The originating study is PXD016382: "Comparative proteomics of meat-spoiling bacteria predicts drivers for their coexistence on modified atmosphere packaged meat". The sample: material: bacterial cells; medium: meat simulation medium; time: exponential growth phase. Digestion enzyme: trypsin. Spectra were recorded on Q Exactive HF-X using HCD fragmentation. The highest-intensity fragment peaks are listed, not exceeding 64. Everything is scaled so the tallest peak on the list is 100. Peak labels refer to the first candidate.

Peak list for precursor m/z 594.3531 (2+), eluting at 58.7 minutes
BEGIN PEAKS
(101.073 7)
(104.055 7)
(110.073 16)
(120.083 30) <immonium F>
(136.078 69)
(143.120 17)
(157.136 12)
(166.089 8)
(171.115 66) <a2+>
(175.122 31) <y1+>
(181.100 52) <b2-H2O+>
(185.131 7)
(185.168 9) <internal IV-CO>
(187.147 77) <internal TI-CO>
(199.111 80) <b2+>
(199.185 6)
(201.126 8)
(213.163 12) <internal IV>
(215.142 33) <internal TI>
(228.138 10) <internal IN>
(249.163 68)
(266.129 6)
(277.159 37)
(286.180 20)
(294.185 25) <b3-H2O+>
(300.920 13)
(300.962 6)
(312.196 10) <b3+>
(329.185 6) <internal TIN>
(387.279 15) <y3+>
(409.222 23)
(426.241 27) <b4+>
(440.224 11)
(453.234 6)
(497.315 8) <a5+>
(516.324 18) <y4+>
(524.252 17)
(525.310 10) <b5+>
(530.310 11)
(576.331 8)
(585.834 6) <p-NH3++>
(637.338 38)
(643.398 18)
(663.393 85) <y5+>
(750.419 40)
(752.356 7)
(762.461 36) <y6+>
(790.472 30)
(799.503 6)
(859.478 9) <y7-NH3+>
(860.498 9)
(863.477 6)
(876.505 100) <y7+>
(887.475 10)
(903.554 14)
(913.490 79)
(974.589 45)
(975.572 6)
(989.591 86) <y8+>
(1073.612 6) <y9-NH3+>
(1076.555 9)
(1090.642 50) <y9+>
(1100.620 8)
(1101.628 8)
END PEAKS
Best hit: PTINVFEIVR
Match probability: 99%
Other contenders: n/a
Mods: none
Calculated mass: 1186.6710 Da
Matched intensity: 56%
Bonds covered: 8 of 9
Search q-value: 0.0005
Observed mass: 1186.692 Da
Order taken from the database: I8-V9